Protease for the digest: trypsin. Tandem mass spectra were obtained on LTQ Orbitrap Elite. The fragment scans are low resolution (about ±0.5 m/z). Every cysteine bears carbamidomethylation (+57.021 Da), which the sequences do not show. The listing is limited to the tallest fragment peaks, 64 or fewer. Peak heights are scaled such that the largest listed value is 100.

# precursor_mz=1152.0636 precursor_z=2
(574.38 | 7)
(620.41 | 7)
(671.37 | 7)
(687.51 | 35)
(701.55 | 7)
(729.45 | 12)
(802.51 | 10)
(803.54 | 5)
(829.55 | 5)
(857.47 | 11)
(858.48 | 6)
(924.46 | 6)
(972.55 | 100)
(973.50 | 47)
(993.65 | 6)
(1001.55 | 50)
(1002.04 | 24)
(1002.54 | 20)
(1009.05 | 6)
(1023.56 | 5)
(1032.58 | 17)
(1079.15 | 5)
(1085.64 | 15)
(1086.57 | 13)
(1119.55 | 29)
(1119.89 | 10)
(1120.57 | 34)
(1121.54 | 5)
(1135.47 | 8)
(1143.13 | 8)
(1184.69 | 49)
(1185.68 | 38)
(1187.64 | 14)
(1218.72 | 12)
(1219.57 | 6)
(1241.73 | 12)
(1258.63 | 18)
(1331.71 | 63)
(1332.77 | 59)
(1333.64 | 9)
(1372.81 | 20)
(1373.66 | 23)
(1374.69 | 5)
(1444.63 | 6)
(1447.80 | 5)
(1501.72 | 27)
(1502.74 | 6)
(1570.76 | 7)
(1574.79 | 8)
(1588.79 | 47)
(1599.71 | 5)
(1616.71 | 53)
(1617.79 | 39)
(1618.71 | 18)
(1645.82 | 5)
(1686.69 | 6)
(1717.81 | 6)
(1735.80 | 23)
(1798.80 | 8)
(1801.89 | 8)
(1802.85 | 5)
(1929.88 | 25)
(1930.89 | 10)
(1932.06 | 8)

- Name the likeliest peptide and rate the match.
  ATEAREAGADLVGMEDLAEQVK
Estimated confidence: high, 99%

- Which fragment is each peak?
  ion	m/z
y5	574.38
y6	687.51
a7	701.55
b7	729.45
y7	802.51
y7 iso1	803.54
a9	829.55
b9	857.47
b9 iso1	858.48
b10	972.55
b10 iso1	973.50
y19 2+	1001.55
b21 2+	1079.15
b11	1085.64
y10	1119.55
precursor-H2O 2+	1143.13
b12	1184.69
b12 iso1	1185.68
y11	1218.72
y11 iso1	1219.57
b13	1241.73
y12	1331.71
y12 iso1	1332.77
b14	1372.81
b15	1501.72
b15 iso1	1502.74
y15	1574.79
b16-NH3	1599.71
b16	1616.71
b16 iso1	1617.79
y16	1645.82
b19	1929.88

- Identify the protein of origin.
  Large ribosomal subunit protein uL1 (rplA, A0A1E7YQK7), residues 84 to 105.

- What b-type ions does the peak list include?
  b7, b9, b10, b11, b12, b13, b14, b15, b16, b19 and b21.

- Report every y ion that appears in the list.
  y5, y6, y7, y10, y11, y12, y15, y16 and y19.